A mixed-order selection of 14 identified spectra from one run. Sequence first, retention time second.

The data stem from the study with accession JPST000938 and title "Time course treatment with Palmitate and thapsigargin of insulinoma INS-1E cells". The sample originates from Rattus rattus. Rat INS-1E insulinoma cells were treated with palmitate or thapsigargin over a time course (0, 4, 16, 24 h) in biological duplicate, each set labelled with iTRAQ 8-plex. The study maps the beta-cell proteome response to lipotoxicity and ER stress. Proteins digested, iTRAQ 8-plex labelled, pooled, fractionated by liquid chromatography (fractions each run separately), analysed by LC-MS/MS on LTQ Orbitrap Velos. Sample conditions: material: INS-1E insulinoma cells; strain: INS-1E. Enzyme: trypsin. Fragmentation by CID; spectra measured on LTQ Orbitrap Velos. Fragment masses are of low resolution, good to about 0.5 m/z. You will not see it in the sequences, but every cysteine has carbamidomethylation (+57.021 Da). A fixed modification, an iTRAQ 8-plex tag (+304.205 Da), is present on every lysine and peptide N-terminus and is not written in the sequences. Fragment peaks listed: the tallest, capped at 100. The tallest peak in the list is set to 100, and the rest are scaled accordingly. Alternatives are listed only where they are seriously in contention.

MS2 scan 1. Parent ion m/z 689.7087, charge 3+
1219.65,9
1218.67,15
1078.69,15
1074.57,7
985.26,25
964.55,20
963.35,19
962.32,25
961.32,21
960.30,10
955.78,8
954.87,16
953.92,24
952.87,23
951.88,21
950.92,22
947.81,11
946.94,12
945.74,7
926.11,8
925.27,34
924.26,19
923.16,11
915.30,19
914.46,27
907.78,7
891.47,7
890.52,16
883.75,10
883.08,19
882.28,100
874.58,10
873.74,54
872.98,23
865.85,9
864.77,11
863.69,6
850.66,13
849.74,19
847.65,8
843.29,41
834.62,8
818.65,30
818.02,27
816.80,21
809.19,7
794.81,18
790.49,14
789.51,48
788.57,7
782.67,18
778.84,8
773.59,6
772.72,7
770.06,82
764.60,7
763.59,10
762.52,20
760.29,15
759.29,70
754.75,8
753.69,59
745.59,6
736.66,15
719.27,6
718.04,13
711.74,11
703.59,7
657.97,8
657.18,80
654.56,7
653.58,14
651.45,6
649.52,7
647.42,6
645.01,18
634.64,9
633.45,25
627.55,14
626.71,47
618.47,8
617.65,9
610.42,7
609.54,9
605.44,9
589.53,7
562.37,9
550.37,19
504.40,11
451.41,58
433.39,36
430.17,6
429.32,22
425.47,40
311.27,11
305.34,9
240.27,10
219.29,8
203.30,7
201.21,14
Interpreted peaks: 425.47 [y4 2+], 433.39 [b1], 504.40 [b2], 589.53 [y7 2+], 605.44 [a3], 633.45 [b3], 634.64 [b3 isotope], 653.58 [y8 2+], 718.04 [y9 2+], 736.66 [y3], 762.52 [b4], 763.59 [b4 isotope], 782.67 [y10 2+], 818.02 [y11 2+], 849.74 [y4], 850.66 [y4 isotope], 873.74 [b10-H2O 2+], 882.28 [b10 2+], 890.52 [b5], 891.47 [b5 isotope], 946.94 [b11 2+], 964.55 [y5], 1078.69 [y6], 1218.67 [b8], 1219.65 [b8 isotope]
Candidates, best first: {"QAEEQVNDLKER": 0.90}
tR = 34.4 min

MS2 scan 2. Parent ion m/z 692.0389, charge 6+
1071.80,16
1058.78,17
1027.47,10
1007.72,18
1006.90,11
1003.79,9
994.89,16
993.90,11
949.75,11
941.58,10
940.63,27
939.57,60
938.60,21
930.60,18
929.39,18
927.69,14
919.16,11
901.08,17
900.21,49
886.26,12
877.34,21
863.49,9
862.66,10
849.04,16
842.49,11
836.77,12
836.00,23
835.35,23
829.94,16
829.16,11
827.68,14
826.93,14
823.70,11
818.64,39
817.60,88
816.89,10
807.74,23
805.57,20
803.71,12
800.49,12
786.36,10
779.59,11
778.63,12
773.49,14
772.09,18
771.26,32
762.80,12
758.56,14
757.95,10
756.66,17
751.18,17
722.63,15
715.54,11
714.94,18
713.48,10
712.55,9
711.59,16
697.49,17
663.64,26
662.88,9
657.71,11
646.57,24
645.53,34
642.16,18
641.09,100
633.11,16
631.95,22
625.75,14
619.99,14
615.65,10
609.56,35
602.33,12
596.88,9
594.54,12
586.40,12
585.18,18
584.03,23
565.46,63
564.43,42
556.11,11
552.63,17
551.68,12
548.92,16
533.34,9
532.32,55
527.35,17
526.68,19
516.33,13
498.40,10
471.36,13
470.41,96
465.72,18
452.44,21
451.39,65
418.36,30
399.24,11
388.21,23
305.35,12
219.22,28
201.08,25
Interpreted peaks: 399.24 [y3], 418.36 [b1], 470.41 [y9 2+], 498.40 [y4], 532.32 [b2], 533.34 [b2 isotope], 565.46 [b8 2+], 641.09 [y12 2+], 645.53 [b3], 800.49 [b5-NH3], 817.60 [b5], 818.64 [b5 isotope], 842.49 [y8], 900.21 [y16 2+], 939.57 [y9], 940.63 [y9 isotope], 949.75 [y17 2+], 1003.79 [b13 2+], 1071.80 [y19 2+]
Candidates, best first: {"LNIGDLQATKETIEDVEEM[+15.9949]LNNLPGVTSVHSR": 0.90}
tR = 66.6 min

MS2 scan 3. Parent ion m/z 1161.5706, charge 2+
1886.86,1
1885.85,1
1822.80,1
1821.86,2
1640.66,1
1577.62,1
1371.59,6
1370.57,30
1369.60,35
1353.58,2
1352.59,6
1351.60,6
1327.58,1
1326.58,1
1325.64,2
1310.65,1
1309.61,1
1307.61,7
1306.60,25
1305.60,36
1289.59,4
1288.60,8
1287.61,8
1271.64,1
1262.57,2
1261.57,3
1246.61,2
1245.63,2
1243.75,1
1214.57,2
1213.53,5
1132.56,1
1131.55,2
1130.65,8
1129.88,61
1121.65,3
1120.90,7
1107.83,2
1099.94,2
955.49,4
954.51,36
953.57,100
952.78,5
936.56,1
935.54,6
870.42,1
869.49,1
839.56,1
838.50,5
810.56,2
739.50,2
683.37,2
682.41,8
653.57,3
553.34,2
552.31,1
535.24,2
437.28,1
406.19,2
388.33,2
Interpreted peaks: 437.28 [y3], 552.31 [y4], 553.34 [b2], 682.41 [b3], 683.37 [b3 isotope], 739.50 [b4], 935.54 [b6-H2O], 936.56 [b6-H2O isotope], 953.57 [b6], 954.51 [b6 isotope], 1261.57 [b9-H2O], 1351.60 [y11-H2O], 1369.60 [y11], 1370.57 [y11 isotope]
Candidates, best first: {"TFEGVDPQTTSM[+15.9949]RDVYR": 0.99}
tR = 38.8 min

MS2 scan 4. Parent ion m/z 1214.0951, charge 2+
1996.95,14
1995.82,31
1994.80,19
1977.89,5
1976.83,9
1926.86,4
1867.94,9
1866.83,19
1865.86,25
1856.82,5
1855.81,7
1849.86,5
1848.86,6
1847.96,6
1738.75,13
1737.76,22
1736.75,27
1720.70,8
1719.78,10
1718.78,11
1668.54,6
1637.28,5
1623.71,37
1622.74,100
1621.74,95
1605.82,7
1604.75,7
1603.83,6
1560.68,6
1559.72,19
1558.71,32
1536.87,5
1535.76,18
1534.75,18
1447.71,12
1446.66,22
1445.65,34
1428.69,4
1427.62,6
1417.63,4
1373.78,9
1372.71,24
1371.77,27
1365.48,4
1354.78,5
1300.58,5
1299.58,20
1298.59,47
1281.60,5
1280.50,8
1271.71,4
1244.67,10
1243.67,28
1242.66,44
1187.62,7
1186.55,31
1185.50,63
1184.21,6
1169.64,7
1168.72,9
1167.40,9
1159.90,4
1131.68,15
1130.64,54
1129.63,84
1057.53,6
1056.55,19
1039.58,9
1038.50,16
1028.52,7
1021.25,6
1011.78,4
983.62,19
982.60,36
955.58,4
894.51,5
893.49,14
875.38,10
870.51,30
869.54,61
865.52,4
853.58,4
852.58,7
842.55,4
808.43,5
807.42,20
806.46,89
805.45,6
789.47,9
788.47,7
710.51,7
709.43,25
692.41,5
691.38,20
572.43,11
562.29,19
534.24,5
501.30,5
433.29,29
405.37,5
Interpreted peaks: 405.37 [a1], 433.29 [b1], 501.30 [y4], 534.24 [a2], 562.29 [b2], 572.43 [y5], 691.38 [b3], 709.43 [y6], 710.51 [y6 isotope], 788.47 [b4-H2O], 789.47 [b4-NH3], 806.46 [b4], 807.42 [b4 isotope], 865.52 [a5], 869.54 [y7], 870.51 [y7 isotope], 875.38 [b5-H2O], 893.49 [b5], 894.51 [b5 isotope], 982.60 [y8], 983.62 [y8 isotope], 1028.52 [a6], 1038.50 [b6-H2O], 1039.58 [b6-H2O isotope], 1056.55 [b6], 1057.53 [b6 isotope], 1129.63 [y9], 1130.64 [y9 isotope], 1167.40 [b7-H2O], 1185.50 [b7], 1186.55 [b7 isotope], 1242.66 [y10], 1243.67 [y10 isotope], 1280.50 [b8-H2O], 1298.59 [b8], 1299.58 [b8 isotope], 1354.78 [y11-NH3], 1371.77 [y11], 1372.71 [y11 isotope], 1417.63 [a9], 1427.62 [b9-H2O], 1445.65 [b9], 1446.66 [b9 isotope], 1534.75 [y12], 1535.76 [y12 isotope], 1558.71 [b10], 1559.72 [b10 isotope], 1603.83 [y13-H2O], 1604.75 [y13-NH3], 1605.82 [y13-NH3 isotope], 1621.74 [y13], 1622.74 [y13 isotope], 1718.78 [b11], 1736.75 [y14], 1737.76 [y14 isotope], 1847.96 [y15-H2O], 1855.81 [b12], 1856.82 [b12 isotope], 1865.86 [y15], 1866.83 [y15 isotope], 1926.86 [b13], 1976.83 [y16-H2O], 1994.80 [y16]
Candidates, best first: {"QEEDSYEIFICHANVIR": 0.99}
tR = 52.2 min

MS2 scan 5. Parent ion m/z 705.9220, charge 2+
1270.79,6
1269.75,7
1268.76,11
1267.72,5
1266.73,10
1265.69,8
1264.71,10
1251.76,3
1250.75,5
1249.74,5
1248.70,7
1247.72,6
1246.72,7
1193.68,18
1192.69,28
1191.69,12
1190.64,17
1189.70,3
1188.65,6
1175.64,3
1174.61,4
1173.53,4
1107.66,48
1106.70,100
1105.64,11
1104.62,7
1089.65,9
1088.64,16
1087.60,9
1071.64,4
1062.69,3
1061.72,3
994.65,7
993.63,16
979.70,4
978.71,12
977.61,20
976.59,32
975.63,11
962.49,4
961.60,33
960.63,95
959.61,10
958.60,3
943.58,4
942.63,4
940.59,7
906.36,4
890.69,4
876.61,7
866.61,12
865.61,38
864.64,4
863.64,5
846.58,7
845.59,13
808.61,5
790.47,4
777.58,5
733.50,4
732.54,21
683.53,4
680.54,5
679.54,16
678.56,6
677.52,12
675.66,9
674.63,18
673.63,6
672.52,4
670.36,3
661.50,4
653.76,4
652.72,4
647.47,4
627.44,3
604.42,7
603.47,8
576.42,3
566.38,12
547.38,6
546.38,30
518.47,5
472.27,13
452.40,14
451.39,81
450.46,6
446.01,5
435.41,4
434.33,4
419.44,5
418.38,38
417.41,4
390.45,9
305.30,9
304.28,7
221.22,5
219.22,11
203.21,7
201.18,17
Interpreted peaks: 390.45 [a1], 418.38 [b1], 419.44 [b1 isotope], 434.33 [y1-NH3], 451.39 [y1], 452.40 [y1 isotope], 518.47 [a2], 546.38 [b2], 547.38 [b2 isotope], 566.38 [y2], 603.47 [b3], 661.50 [y3-H2O], 679.54 [y3], 680.54 [y3 isotope], 732.54 [b4], 733.50 [b4 isotope], 790.47 [y4-H2O], 808.61 [y4], 845.59 [b5], 846.58 [b5 isotope], 865.61 [y5], 866.61 [y5 isotope], 942.63 [b6-H2O], 960.63 [b6], 961.60 [b6 isotope], 975.63 [y6-H2O], 976.59 [y6-NH3], 977.61 [y6-NH3 isotope], 993.63 [y6], 994.65 [y6 isotope]
Candidates, best first: {"LQGELDK": 0.98}
tR = 38.3 min

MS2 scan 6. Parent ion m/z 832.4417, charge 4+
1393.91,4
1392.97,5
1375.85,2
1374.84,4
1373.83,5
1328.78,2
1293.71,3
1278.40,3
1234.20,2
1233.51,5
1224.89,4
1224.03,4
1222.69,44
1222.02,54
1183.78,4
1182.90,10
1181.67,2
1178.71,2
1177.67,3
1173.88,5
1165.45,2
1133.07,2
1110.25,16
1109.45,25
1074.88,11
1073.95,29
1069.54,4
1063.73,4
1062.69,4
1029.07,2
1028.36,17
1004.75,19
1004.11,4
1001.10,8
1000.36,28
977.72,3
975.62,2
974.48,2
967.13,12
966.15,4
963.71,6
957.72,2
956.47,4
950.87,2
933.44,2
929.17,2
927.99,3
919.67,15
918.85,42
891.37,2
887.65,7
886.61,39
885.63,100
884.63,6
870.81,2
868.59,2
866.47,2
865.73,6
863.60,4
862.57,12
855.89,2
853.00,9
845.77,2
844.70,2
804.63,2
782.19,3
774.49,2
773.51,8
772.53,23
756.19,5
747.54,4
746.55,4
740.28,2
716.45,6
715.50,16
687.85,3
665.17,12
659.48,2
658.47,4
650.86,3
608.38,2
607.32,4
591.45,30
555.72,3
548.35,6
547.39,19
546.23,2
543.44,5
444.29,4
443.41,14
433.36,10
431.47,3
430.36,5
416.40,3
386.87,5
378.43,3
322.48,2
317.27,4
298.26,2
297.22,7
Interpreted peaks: 317.27 [y3], 430.36 [y4], 433.36 [b1], 443.41 [b5 2+], 543.44 [y5], 547.39 [b2], 548.35 [b2 isotope], 591.45 [b8 2+], 658.47 [y6], 659.48 [y6 isotope], 665.17 [b9 2+], 715.50 [y7], 716.45 [y7 isotope], 772.53 [b4], 773.51 [b4 isotope], 862.57 [y8], 863.60 [y8 isotope], 885.63 [b5], 886.61 [b5 isotope], 918.85 [y17 2+], 963.71 [y9], 977.72 [b14 2+], 1000.36 [y18 2+], 1062.69 [y10], 1073.95 [y19 2+], 1109.45 [y20 2+], 1177.67 [y11], 1178.71 [y11 isotope], 1181.67 [b8], 1182.90 [b18 2+], 1222.02 [y22 2+], 1278.40 [y23 2+], 1328.78 [b9], 1373.83 [y13], 1374.84 [y13 isotope], 1392.97 [b22 2+]
Candidates, best first: {"QNPQLPQAFYPVEHPVDVTFGDILAAR": 0.99}
tR = 61.9 min

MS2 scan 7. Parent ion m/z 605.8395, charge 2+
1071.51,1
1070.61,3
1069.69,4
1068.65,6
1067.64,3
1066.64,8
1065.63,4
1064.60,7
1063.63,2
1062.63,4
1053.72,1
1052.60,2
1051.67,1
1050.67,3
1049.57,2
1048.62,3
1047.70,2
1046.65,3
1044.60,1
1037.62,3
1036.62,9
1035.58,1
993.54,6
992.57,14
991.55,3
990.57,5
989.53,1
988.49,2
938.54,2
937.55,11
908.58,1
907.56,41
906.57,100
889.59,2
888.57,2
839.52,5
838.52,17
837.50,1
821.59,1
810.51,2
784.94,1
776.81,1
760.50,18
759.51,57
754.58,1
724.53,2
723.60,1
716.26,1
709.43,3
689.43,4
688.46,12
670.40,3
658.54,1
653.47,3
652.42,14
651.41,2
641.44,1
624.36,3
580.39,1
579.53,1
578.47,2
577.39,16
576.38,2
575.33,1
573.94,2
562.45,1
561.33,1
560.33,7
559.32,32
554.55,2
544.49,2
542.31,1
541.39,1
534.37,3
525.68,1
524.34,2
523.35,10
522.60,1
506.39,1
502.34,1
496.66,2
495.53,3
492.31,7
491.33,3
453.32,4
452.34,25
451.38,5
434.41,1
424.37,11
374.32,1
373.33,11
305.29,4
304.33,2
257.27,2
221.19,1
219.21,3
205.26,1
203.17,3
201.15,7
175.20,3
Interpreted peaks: 175.20 [y1], 257.27 [y2-NH3], 373.33 [y3], 374.32 [y3 isotope], 424.37 [a1], 452.34 [b1], 453.32 [b1 isotope], 523.35 [b2], 524.34 [b2 isotope], 559.32 [y5], 560.33 [y5 isotope], 624.36 [a3], 652.42 [b3], 653.47 [b3 isotope], 670.40 [y6-H2O], 688.46 [y6], 689.43 [y6 isotope], 709.43 [b4], 759.51 [y7], 760.50 [y7 isotope], 810.51 [a5], 838.52 [b5], 839.52 [b5 isotope], 937.55 [b6], 938.54 [b6 isotope], 1036.62 [b7], 1037.62 [b7 isotope]
Candidates, best first: {"FAEGEVVR": 0.99}
tR = 37.6 min

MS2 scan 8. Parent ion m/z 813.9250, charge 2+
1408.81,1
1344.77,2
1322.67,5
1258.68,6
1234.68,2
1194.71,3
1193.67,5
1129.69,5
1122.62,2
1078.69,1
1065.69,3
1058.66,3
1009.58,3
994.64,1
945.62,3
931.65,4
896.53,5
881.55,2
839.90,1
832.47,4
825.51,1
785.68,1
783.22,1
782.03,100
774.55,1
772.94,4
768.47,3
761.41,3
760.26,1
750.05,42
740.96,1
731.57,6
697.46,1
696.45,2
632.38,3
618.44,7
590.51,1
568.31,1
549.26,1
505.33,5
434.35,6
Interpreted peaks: 434.35 [b1], 590.51 [a3], 618.44 [b3], 731.57 [b4], 896.53 [y8], 931.65 [b6], 1009.58 [y9], 1078.69 [b7], 1122.62 [y10], 1193.67 [y11], 1194.71 [y11 isotope]
Candidates, best first: {"EALLAEM[+15.9949]GVAM[+15.9949]R": 0.99}
tR = 43.6 min

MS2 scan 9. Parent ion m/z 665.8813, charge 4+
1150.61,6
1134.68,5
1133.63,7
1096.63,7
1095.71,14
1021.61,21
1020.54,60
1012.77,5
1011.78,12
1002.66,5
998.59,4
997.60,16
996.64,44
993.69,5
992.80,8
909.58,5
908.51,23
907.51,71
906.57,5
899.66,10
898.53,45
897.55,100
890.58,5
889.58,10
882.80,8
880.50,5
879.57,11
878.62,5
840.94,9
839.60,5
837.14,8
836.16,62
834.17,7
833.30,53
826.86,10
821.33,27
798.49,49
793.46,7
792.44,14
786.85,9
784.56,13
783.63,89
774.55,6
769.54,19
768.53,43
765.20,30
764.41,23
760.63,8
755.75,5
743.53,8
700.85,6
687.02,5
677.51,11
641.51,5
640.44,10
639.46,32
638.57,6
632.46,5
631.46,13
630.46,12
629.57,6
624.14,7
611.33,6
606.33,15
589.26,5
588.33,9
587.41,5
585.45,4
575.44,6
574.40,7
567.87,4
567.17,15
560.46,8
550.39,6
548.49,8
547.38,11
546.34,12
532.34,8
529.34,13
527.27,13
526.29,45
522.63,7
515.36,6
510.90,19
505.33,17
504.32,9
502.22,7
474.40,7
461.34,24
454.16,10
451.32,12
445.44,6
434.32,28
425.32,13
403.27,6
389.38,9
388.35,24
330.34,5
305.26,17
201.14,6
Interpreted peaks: 425.32 [y3], 434.32 [b1], 505.33 [b2], 526.29 [y4], 527.27 [y4 isotope], 588.33 [b3-H2O], 606.33 [b3], 639.46 [y5], 640.44 [y5 isotope], 677.51 [b4], 764.41 [y10 2+ or a5], 768.53 [y6], 769.54 [y6 isotope], 783.63 [b9 2+], 792.44 [b5], 793.46 [b5 isotope], 798.49 [b16 3+], 821.33 [y11 2+], 833.30 [b10 2+], 836.16 [b17 3+], 879.57 [y7-H2O], 882.80 [b11 2+], 889.58 [b6-H2O], 890.58 [b6-H2O isotope], 897.55 [y7], 898.53 [y7 isotope], 907.51 [b6], 908.51 [b6 isotope], 992.80 [y14 2+], 996.64 [y8], 997.60 [y8 isotope], 1011.78 [b13 2+], 1020.54 [b7], 1021.61 [b7 isotope], 1095.71 [y9], 1096.63 [y9 isotope], 1133.63 [b8], 1134.68 [b8 isotope]
Candidates, best first: {"EATADDLIKVVEELTRIH": 0.99}
tR = 69.3 min

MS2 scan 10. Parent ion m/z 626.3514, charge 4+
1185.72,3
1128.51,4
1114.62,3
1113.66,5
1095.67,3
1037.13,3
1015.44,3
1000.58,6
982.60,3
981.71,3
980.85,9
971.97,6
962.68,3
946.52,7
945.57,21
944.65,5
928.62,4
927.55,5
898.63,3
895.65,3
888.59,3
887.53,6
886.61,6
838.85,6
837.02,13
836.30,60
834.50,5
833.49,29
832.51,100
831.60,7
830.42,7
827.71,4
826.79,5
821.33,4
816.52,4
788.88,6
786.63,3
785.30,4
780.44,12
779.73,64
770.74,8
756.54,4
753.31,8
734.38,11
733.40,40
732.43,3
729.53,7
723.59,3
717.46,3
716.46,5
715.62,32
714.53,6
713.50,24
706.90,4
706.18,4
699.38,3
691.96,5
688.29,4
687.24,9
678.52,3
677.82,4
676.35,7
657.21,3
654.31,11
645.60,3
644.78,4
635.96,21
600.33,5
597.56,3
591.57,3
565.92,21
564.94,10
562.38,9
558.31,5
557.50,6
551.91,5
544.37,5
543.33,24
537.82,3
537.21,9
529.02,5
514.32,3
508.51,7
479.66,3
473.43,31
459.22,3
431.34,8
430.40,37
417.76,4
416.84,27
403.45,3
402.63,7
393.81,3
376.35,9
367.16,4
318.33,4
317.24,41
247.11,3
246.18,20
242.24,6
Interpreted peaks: 246.18 [y2], 317.24 [y3], 376.35 [b1], 416.84 [b7 2+], 430.40 [y4], 431.34 [y4 isotope], 473.43 [b8 2+], 543.33 [y5], 562.38 [b3], 565.92 [b10 2+], 635.96 [b12-H2O 2+], 676.35 [b5], 687.24 [y14 2+], 713.50 [y7], 714.53 [y7 isotope], 715.62 [y15 2+], 733.40 [b6], 734.38 [b6 isotope], 779.73 [y16 2+], 832.51 [b7], 833.49 [b7 isotope], 836.30 [y17 2+], 945.57 [b8], 946.52 [b8 isotope], 980.85 [b19 2+], 1113.66 [b10-NH3], 1114.62 [b10-NH3 isotope]
Candidates, best first: {"AGEGGGVIQGSASEATLVALLAAR": 0.99}
tR = 61.4 min

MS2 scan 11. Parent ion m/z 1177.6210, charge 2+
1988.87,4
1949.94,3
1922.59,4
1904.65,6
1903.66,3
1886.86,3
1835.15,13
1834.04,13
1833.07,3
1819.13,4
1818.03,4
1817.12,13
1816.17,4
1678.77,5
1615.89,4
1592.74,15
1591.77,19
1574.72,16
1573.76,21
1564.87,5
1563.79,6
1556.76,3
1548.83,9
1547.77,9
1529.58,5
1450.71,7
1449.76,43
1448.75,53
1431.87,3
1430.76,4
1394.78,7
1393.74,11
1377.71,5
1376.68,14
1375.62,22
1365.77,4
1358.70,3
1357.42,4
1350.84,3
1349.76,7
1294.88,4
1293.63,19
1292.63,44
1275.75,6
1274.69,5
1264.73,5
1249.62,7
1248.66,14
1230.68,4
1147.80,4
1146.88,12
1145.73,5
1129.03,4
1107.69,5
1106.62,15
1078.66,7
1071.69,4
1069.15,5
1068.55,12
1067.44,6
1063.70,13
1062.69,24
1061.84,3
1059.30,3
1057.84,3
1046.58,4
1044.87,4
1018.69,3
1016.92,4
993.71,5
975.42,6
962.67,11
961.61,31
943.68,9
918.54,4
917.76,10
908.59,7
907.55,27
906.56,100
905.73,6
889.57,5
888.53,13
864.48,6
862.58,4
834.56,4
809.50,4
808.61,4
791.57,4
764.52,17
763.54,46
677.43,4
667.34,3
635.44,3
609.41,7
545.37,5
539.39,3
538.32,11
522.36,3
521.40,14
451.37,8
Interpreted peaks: 451.37 [y1], 521.40 [b2], 522.36 [b2 isotope], 538.32 [y2], 539.39 [y2 isotope], 609.41 [y3], 677.43 [b3], 763.54 [y5], 764.52 [y5 isotope], 791.57 [b5], 864.48 [y6], 888.53 [b6-H2O], 906.56 [b6], 907.55 [b6 isotope], 917.76 [y16 2+], 943.68 [y7-H2O or b17-H2O 2+], 961.61 [y7], 962.67 [y7 isotope], 993.71 [b7], 1062.69 [y8], 1063.70 [y8 isotope], 1078.66 [a8], 1106.62 [b8], 1107.69 [b8 isotope], 1145.73 [b9-H2O], 1230.68 [y10-H2O], 1248.66 [y10], 1249.62 [y10 isotope], 1264.73 [a10], 1274.69 [b10-H2O], 1275.75 [b10-NH3], 1292.63 [b10], 1293.63 [b10 isotope], 1365.77 [a11], 1375.62 [b11-H2O], 1393.74 [b11], 1394.78 [b11 isotope], 1430.76 [y12-H2O], 1448.75 [y12], 1449.76 [y12 isotope], 1573.76 [b13-H2O], 1574.72 [b13-H2O isotope], 1591.77 [b13], 1592.74 [b13 isotope], 1817.12 [b16 or y16-NH3], 1834.04 [y16], 1835.15 [y16 isotope], 1886.86 [b17-NH3]
Candidates, best first: {"TDRGGDSIGETPTPGASK": 0.99}
tR = 23.1 min

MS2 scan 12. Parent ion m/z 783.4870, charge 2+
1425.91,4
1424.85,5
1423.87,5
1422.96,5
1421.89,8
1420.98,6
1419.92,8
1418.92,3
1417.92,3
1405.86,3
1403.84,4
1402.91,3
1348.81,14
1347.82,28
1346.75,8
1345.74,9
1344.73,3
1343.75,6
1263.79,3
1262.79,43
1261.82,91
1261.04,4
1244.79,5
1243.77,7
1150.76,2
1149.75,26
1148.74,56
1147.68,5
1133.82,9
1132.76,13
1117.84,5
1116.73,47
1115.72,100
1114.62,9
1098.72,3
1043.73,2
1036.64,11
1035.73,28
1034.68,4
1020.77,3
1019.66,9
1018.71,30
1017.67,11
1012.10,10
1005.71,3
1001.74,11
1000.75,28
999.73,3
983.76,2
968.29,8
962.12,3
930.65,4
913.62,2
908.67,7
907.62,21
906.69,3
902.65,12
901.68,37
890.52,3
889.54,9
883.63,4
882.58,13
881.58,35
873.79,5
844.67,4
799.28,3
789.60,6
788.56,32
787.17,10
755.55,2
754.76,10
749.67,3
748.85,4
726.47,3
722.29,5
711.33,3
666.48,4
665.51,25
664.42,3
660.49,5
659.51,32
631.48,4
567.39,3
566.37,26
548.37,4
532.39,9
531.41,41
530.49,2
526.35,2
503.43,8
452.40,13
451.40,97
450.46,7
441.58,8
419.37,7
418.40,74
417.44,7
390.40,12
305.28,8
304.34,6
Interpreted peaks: 390.40 [a1], 418.40 [b1], 419.37 [b1 isotope], 451.40 [y1], 452.40 [y1 isotope], 503.43 [a2], 531.41 [b2], 532.39 [b2 isotope], 548.37 [y2-H2O], 566.37 [y2], 567.39 [y2 isotope], 631.48 [a3], 659.51 [b3], 660.49 [b3 isotope], 665.51 [y3], 666.48 [y3 isotope], 788.56 [b4], 789.60 [b4 isotope], 889.54 [y5-H2O], 901.68 [b5], 902.65 [b5 isotope], 907.62 [y5], 908.67 [y5 isotope], 983.76 [b6-NH3], 1000.75 [b6], 1001.74 [b6 isotope], 1017.67 [y6-H2O], 1035.73 [y6], 1036.64 [y6 isotope], 1098.72 [b7-NH3], 1115.72 [b7], 1116.73 [b7 isotope], 1148.74 [y7], 1149.75 [y7 isotope]
Candidates, best first: {"LIQEIVDK": 0.99}
tR = 55.7 min

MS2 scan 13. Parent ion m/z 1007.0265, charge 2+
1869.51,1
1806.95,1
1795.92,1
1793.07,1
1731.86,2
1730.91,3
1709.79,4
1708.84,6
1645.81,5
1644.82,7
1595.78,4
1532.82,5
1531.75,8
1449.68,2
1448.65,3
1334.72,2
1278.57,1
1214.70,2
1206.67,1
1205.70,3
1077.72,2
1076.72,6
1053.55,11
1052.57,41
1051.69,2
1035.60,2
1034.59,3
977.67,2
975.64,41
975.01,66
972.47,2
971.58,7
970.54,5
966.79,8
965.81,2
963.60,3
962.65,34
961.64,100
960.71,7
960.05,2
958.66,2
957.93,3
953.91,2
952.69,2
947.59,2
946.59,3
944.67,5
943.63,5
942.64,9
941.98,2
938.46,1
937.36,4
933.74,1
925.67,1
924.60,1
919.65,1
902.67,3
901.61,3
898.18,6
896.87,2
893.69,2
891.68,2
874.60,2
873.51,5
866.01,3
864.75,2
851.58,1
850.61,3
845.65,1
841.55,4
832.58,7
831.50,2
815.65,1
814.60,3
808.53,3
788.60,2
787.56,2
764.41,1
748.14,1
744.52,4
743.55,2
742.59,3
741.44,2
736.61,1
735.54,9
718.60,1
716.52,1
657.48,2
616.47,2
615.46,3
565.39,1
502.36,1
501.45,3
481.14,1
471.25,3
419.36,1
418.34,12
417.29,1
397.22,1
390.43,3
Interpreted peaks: 390.43 [a1], 418.34 [b1], 419.36 [b1 isotope], 735.54 [y3], 736.61 [y3 isotope], 808.53 [b4], 961.64 [y5], 962.65 [y5 isotope], 1034.59 [b6-H2O], 1052.57 [b6], 1053.55 [b6 isotope], 1076.72 [y6], 1077.72 [y6 isotope], 1205.70 [y7], 1206.67 [y7 isotope], 1448.65 [y9], 1449.68 [y9 isotope], 1595.78 [y10]
Candidates, best first: {"IM[+15.9949]NEEDPEKQR": 0.99}
tR = 18.4 min

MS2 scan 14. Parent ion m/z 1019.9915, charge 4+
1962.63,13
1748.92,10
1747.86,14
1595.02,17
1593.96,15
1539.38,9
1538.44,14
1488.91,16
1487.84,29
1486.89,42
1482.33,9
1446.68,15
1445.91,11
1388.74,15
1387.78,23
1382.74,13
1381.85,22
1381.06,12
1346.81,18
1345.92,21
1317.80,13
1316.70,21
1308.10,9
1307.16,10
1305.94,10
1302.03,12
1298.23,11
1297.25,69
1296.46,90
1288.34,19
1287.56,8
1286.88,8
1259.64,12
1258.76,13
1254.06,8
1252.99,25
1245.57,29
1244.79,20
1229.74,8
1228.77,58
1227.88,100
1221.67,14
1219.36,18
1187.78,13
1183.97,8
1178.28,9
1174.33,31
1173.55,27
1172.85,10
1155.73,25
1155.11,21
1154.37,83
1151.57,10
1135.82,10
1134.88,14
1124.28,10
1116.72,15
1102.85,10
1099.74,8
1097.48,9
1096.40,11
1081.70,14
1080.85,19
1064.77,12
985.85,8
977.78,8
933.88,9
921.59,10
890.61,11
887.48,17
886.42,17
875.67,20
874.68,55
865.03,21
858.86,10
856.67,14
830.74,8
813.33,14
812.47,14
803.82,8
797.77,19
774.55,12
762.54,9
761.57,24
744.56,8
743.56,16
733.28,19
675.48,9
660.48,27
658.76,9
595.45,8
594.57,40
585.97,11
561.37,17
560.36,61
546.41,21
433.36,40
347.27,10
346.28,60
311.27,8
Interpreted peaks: 346.28 [y3], 433.36 [b1], 546.41 [b2], 560.36 [y5], 561.37 [y5 isotope], 594.57 [b8 2+], 660.48 [b3], 675.48 [y6], 743.56 [b4-H2O], 744.56 [b4-H2O isotope], 761.57 [b4], 762.54 [b4 isotope], 774.55 [y7], 812.47 [b12 2+], 856.67 [b5-H2O], 874.68 [b5], 875.67 [b5 isotope], 1080.85 [y18 2+], 1116.72 [b7], 1154.37 [y19 2+], 1178.28 [b17 2+ or y30 3+], 1187.78 [b8], 1221.67 [y11], 1227.88 [y20 2+], 1296.46 [y21 2+], 1302.03 [b31 3+], 1316.70 [b9], 1317.80 [b9 isotope], 1345.92 [y22 2+], 1381.06 [y23 2+], 1387.78 [b10], 1388.74 [b10 isotope], 1445.91 [y24 2+], 1486.89 [b11], 1487.84 [b11 isotope], 1538.44 [y26 2+], 1593.96 [y14 or y27-NH3 2+]
Candidates, best first: {"QLNTIQNAEAVHFFCNYEESRGNYLVDVDGNR": 0.99}
tR = 55.5 min